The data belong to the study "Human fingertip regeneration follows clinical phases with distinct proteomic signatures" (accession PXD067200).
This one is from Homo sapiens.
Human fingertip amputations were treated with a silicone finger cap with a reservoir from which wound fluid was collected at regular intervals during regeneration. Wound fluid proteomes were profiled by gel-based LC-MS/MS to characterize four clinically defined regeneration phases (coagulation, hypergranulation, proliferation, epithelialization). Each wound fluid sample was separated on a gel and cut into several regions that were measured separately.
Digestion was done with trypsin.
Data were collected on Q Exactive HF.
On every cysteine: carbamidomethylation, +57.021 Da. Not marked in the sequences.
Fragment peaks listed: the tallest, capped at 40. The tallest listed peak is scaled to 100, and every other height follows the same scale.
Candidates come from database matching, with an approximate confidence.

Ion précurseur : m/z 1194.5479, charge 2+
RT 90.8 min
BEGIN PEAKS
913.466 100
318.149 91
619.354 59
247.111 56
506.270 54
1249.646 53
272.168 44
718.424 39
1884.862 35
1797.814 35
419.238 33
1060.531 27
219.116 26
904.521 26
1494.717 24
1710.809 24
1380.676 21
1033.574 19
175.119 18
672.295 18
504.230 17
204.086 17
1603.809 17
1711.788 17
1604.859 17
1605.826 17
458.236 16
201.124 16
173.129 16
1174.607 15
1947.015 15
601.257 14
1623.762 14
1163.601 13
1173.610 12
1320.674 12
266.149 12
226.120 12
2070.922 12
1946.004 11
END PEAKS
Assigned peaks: {"175.119": "y1", "272.168": "y2", "419.238": "y3", "506.270": "y4", "619.354": "y5", "718.424": "y6", "904.521": "y8", "1033.574": "y9", "1249.646": "y11", "1380.676": "y12", "1494.717": "y13", "1623.762": "y14", "1710.809": "y15", "1797.814": "y16", "1884.862": "y17", "2070.922": "y18", "247.111": "b2", "318.149": "b3", "504.230": "b4", "219.116": "a2", "173.129": "int LS-CO", "201.124": "int LS"}
Leading candidate: M[Oxidation]VAWSSSENMSEESVVLSFPR
Chance of being right: 99%
Mass error: +1.6 ppm; Matched intensity: 67%; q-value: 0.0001; Protein's organism: Homo sapiens; Neutral mass: 2387.081 Da; Residues whose order the peaks leave open: M1-V2, S11-E12, S14-V15